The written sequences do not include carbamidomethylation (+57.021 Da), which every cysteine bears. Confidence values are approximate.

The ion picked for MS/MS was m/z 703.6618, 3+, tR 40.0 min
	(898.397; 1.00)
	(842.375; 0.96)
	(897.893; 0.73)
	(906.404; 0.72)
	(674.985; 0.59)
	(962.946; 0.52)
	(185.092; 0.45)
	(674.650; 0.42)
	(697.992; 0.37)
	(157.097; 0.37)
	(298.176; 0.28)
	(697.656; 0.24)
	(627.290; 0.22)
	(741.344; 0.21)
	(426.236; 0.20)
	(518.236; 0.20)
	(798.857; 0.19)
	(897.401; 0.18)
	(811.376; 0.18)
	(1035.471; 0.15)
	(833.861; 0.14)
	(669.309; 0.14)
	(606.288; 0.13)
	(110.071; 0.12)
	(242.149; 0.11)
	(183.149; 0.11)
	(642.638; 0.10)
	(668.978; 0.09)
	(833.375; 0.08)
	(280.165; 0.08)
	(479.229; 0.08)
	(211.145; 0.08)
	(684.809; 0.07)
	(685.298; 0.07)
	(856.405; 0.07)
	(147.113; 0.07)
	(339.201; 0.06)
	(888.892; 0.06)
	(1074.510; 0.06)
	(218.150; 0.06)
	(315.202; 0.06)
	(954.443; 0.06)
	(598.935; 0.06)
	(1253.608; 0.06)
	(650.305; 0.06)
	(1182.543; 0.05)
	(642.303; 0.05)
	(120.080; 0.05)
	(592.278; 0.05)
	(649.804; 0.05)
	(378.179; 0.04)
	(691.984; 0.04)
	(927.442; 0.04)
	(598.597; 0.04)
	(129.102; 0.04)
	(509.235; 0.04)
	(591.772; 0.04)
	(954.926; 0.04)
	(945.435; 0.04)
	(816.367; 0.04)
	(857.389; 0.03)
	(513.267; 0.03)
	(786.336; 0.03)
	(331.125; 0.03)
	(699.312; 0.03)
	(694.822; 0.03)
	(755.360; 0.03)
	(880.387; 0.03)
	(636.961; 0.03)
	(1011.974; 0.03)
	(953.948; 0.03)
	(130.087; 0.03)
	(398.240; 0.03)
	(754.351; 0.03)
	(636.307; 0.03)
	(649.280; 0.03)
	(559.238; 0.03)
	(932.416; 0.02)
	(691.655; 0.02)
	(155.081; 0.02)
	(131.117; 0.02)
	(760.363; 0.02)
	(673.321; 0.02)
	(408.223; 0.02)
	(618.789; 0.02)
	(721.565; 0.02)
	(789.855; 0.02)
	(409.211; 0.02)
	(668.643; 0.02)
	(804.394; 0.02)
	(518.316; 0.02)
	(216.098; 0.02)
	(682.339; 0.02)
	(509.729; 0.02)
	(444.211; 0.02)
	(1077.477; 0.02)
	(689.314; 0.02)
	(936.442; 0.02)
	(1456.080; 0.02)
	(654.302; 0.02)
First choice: SPIQSDLDAFHSGFQTCAK (99%)
Mods: only the fixed ones
Intensity explained: 90%
Backbone bonds with an ion: 17 of 18
Observed mass: 2107.964 Da
Fragment annotation: 110.07 (imm(H)) | 120.08 (imm(F)) | 129.10 (y1-H2O) | 130.09 (y1-NH3) | 147.11 (y1) | 157.10 (a2) | 183.15 (internal PI-CO) | 185.09 (b2) | 211.15 (internal PI) | 216.10 (internal QS) | 218.15 (y2) | 242.15 (internal IQ) | 280.17 (b3-H2O) | 298.18 (b3) | 331.13 (internal QSD) | 339.20 (internal PIQ) | 378.18 (y3) | 398.24 (a4) | 408.22 (b4-H2O) | 409.21 (b4-NH3) | 426.24 (b4) | 444.21 (internal IQSD) | 479.23 (y4) | 509.24 (y9-H2O++) | 509.73 (y9-NH3++) | 513.27 (b5) | 518.24 (y9++) | 591.77 (y10++) | 592.28 (y10++ isotope) | 606.29 (b11++) | 627.29 (y11++) | 642.30 (y17+++) | 642.64 (y17+++ isotope) | 649.80 (b12++) | 650.31 (b12++ isotope) | 669.31 (b13-H2O++) | 674.65 (y18+++) | 674.99 (y18+++ isotope) | 684.81 (y12++) | 697.66 (precursor-H2O+++) | 697.99 (precursor-NH3+++) | 741.34 (y13++) | 754.35 (y6) | 789.86 (y14-H2O++) | 798.86 (y14++) | 811.38 (y7) | 833.38 (y15-H2O++) | 833.86 (y15-NH3++) | 842.38 (y15++) | 856.41 (b8) | 857.39 (b16-H2O++) | 897.40 (y16-H2O++) | 897.89 (y16-NH3++) | 898.40 (y16-NH3++ isotope) | 906.40 (y16++) | 927.44 (b9) | 953.95 (y17-H2O++) | 954.44 (y17-H2O++ isotope) | 962.95 (y17++) | 1035.47 (y9) | 1074.51 (b10) | 1182.54 (y10)

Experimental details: The fragmentation method was HCD. Sample: chemically synthesised peptides.